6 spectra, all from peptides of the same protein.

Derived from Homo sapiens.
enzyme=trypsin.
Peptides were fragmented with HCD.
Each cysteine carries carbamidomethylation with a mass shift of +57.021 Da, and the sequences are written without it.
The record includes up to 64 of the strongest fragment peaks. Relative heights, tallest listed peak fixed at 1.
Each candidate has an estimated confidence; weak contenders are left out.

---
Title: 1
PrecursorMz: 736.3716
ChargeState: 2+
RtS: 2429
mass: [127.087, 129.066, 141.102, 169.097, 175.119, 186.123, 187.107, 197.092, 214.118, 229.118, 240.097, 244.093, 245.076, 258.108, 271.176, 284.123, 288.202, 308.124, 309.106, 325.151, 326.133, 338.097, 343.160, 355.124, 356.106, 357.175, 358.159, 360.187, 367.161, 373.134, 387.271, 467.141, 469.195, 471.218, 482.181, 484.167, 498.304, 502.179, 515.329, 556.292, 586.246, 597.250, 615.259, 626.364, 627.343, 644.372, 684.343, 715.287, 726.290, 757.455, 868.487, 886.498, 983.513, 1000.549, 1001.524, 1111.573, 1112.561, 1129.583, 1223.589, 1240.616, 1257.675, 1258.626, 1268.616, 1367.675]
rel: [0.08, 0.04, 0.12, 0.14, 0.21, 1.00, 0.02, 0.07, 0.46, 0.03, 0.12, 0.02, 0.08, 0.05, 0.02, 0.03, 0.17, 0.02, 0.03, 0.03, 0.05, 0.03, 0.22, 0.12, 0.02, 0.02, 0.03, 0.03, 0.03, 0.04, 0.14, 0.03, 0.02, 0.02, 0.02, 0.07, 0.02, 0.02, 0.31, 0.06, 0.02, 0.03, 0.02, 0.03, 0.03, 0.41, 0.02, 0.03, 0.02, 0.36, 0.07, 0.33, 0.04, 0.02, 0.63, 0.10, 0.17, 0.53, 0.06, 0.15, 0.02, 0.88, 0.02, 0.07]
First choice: NVEQDELQ(deam)QVIR - 0.98
Peaks accounted for: 175.119 [y1], 288.202 [y2], 387.271 [y3], 515.329 [y4], 644.372 [y5], 757.455 [y6], 886.498 [y7], 1001.524 [y8], 1129.583 [y9], 1258.626 [y10], 214.118 [b2], 343.160 [b3], 471.218 [b4], 586.246 [b5], 715.287 [b6], 271.176 [y2-NH3], 498.304 [y4-NH3], 627.343 [y5-NH3], 868.487 [y7-H2O], 983.513 [y8-H2O], 1111.573 [y9-H2O], 1112.561 [y9-NH3], 556.292 [y9-H2O²⁺], 1240.616 [y10-H2O], 197.092 [b2-NH3], 325.151 [b3-H2O], 326.133 [b3-NH3], 186.123 [a2], 229.118 [VE internal], 240.097 [EQ-H2O internal], 244.093 [QD internal], 245.076 [DE internal], 258.108 [EQ internal], 355.124 [EQD-H2O internal], 357.175 [VEQ internal], 358.159 [DEL internal], 373.134 [EQD internal], 502.179 [EQDE internal]

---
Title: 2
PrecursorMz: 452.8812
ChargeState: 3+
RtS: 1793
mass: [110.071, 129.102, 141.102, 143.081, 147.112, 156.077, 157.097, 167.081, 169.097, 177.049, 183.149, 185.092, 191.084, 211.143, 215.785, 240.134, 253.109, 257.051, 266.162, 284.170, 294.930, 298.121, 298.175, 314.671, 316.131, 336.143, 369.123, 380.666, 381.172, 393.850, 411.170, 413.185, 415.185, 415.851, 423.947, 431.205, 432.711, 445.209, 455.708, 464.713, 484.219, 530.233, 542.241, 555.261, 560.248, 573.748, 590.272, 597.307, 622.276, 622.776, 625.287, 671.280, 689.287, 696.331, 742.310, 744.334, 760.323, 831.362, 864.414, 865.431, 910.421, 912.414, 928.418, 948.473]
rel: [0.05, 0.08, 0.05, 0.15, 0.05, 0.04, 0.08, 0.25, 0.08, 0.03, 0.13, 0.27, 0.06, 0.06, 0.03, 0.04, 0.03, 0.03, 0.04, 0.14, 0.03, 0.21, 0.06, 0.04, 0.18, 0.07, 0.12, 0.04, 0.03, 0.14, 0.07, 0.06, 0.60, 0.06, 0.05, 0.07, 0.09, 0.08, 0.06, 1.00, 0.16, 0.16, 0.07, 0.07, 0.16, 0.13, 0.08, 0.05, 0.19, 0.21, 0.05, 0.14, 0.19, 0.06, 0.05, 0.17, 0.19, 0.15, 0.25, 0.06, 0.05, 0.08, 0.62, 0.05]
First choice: LPSMPAAEEM(ox)HK - 0.99
Peaks accounted for: 147.112 [y1], 284.170 [y2], 431.205 [y3], 560.248 [y4], 689.287 [y5], 760.323 [y6], 380.666 [y6²⁺], 831.362 [y7], 928.418 [y8], 464.713 [y8²⁺], 530.233 [y9²⁺], 573.748 [y10²⁺], 622.276 [y11²⁺], 415.185 [y11³⁺], 211.143 [b2], 298.175 [b3], 597.307 [b6], 129.102 [y1-H2O], 266.162 [y2-H2O], 542.241 [y4-H2O], 671.280 [y5-H2O], 336.143 [y5-H2O²⁺], 696.331 [y6-CH4SO], 742.310 [y6-H2O], 864.414 [y8-CH4SO], 432.711 [y8-CH4SO²⁺], 455.708 [y8-H2O²⁺], 590.272 [y11-CH4SO²⁺], 183.149 [a2], 141.102 [PA-CO internal], 143.081 [AA internal], 157.097 [PS-CO internal], 167.081 [PS-H2O internal], 169.097 [PA internal], 185.092 [PS internal], 240.134 [PAA internal], 298.121 [PSM-H2O internal], 316.131 [PSM internal], 413.185 [PSMP internal], 484.219 [PSMPA internal], 555.261 [PSMPAA internal], 110.071 [imm. H], 622.776 [y11²⁺ 13C]

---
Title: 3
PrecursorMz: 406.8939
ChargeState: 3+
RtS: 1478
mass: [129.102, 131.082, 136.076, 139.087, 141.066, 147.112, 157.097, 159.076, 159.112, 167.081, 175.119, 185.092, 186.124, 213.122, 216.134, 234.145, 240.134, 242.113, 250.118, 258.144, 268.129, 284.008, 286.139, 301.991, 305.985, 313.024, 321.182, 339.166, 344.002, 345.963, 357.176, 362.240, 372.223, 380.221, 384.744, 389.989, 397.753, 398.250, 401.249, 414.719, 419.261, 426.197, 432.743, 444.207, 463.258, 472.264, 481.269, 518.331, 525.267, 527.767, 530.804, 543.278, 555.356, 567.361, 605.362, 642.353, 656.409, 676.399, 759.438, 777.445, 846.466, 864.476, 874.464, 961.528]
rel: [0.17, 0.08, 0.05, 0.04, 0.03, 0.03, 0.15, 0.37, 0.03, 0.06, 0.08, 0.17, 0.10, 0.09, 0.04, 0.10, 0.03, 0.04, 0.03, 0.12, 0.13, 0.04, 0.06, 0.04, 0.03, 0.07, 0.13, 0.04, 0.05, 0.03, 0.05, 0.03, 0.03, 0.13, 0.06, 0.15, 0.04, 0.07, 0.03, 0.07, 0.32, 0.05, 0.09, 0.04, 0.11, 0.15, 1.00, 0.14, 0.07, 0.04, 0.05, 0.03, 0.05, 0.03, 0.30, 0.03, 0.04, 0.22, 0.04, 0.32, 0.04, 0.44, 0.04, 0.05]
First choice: TGVPSTASVGKSK - 0.99
Peaks accounted for: 147.112 [y1], 234.145 [y2], 362.240 [y3], 419.261 [y4], 518.331 [y5], 605.362 [y6], 676.399 [y7], 777.445 [y8], 864.476 [y9], 432.743 [y9²⁺], 961.528 [y10], 481.269 [y10²⁺], 321.182 [y10³⁺], 530.804 [y11²⁺], 159.076 [b2], 258.144 [b3], 543.278 [b6], 129.102 [y1-H2O], 216.134 [y2-H2O], 401.249 [y4-H2O], 759.438 [y8-H2O], 380.221 [y8-H2O²⁺], 846.466 [y9-H2O], 472.264 [y10-H2O²⁺], 141.066 [b2-H2O], 240.134 [b3-H2O], 525.267 [b6-H2O], 131.082 [a2], 157.097 [GV internal], 167.081 [PS-H2O internal], 185.092 [PS internal], 186.124 [GK internal], 268.129 [PST-H2O internal], 286.139 [PST internal], 357.176 [PSTA internal], 372.223 [SVGK internal], 444.207 [PSTAS internal]

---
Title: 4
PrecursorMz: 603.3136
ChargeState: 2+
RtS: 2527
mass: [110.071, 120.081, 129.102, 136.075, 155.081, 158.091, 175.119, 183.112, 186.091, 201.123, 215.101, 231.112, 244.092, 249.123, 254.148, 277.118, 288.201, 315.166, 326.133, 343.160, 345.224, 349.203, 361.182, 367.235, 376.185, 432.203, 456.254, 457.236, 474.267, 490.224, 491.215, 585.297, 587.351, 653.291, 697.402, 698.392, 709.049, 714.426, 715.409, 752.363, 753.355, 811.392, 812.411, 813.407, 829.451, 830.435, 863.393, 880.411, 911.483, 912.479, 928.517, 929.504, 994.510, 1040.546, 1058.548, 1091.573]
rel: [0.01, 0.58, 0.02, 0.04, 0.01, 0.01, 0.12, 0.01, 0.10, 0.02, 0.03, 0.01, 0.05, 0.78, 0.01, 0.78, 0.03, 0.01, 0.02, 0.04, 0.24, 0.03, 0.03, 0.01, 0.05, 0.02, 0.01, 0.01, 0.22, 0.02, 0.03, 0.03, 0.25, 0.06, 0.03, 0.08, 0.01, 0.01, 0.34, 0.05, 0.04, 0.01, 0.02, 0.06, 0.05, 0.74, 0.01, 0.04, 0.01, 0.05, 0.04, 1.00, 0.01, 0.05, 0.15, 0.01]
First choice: FEVDQLQ(deam)GLR - 0.99
Peaks accounted for: 175.119 [y1], 288.201 [y2], 345.224 [y3], 474.267 [y4], 587.351 [y5], 715.409 [y6], 830.435 [y7], 929.504 [y8], 1058.548 [y9], 277.118 [b2], 376.185 [b3], 491.215 [b4], 158.091 [y1-NH3], 457.236 [y4-NH3], 813.407 [y7-NH3], 912.479 [y8-NH3], 456.254 [y8-H2O²⁺], 249.123 [a2], 215.101 [VD internal], 244.092 [DQ internal], 343.160 [VDQ internal], 120.081 [imm. F]

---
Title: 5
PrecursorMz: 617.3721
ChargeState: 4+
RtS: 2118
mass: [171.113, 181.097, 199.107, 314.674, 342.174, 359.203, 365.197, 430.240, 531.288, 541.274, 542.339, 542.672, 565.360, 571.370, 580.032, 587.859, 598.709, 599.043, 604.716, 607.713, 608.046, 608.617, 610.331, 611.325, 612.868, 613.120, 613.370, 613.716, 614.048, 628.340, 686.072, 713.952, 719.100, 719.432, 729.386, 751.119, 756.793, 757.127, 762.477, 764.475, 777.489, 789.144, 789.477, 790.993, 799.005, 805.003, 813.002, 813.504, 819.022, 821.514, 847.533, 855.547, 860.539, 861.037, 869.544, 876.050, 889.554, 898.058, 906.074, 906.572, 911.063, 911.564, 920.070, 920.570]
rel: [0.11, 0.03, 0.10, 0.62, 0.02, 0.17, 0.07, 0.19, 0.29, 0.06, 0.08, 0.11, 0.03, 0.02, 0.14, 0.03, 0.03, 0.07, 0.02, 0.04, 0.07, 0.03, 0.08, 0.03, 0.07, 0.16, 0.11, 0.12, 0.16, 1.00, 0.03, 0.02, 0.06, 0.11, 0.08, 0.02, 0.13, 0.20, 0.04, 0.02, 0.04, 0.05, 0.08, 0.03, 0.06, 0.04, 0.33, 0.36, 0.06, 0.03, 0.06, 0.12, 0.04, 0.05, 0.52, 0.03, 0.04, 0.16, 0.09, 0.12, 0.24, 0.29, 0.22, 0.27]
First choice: TPLVARKKVFRASVALTPTAPSR - 0.99
Peaks accounted for: 359.203 [y3], 430.240 [y4], 531.288 [y5], 628.340 [y6], 314.674 [y6²⁺], 729.386 [y7], 365.197 [y7²⁺], 686.072 [y19³⁺], 719.100 [y20³⁺], 756.793 [y21³⁺], 789.144 [y22³⁺], 199.107 [b2], 777.489 [b14²⁺], 813.002 [b15²⁺], 542.339 [b15³⁺], 869.544 [b16²⁺], 580.032 [b16³⁺], 920.070 [b17²⁺], 613.716 [b17³⁺], 342.174 [y3-NH3], 610.331 [y6-H2O], 181.097 [b2-H2O], 719.432 [b13-NH3²⁺], 860.539 [b16-H2O²⁺], 861.037 [b16-NH3²⁺], 911.063 [b17-H2O²⁺], 911.564 [b17-NH3²⁺], 171.113 [a2], 612.868 [p-H2O⁴⁺], 613.120 [p-NH3⁴⁺], 542.672 [b15³⁺ 13C], 613.370 [p-NH3⁴⁺ 13C], 614.048 [b17³⁺ 13C], 757.127 [y21³⁺ 13C], 789.477 [y22³⁺ 13C], 813.504 [b15²⁺ 13C], 920.570 [b17²⁺ 13C]

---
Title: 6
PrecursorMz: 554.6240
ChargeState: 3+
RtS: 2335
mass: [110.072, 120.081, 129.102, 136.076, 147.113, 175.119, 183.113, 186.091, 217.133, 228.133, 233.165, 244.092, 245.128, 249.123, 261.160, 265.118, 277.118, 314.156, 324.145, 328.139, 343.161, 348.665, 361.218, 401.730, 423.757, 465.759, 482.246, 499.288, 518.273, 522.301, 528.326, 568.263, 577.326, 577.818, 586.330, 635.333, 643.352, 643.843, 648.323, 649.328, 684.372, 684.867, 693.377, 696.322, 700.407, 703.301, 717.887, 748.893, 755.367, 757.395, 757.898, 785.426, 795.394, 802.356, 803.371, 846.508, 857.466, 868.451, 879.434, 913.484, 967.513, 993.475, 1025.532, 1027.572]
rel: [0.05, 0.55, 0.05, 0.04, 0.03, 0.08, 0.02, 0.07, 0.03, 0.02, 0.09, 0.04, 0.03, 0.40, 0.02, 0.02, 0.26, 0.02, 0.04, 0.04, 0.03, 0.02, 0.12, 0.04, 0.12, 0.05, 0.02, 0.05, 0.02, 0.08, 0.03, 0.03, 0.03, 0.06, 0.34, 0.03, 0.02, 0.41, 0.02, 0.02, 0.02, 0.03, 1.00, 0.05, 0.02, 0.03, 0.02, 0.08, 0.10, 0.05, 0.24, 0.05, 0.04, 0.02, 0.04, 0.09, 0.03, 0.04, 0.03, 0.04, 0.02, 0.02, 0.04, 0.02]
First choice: FEVDQLQGLRN(deam)SVR - 0.99
Peaks accounted for: 175.119 [y1], 361.218 [y3], 401.730 [y7²⁺], 465.759 [y8²⁺], 522.301 [y9²⁺], 586.330 [y10²⁺], 643.843 [y11²⁺], 693.377 [y12²⁺], 757.898 [y13²⁺], 277.118 [b2], 785.426 [y7-NH3], 913.484 [y8-NH3], 577.326 [y10-H2O²⁺], 577.818 [y10-NH3²⁺], 635.333 [y11-NH3²⁺], 684.372 [y12-H2O²⁺], 684.867 [y12-NH3²⁺], 748.893 [y13-H2O²⁺], 249.123 [a2], 244.092 [DQ internal], 343.161 [VDQ internal], 120.081 [imm. F]

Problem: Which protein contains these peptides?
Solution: Protein ITPRID2 (ITPRID2, P28290).

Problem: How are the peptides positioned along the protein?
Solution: FEVDQLQGLR (999-1008), FEVDQLQGLRNSVR (999-1012), TGVPSTASVGKSK (1127-1139), TPLVARKKVFRASVALTPTAPSR (1140-1162), LPSMPAAEEMHK (1201-1212), NVEQDELQQVIR (1213-1224).

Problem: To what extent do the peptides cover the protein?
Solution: 74/1259 residues (6%).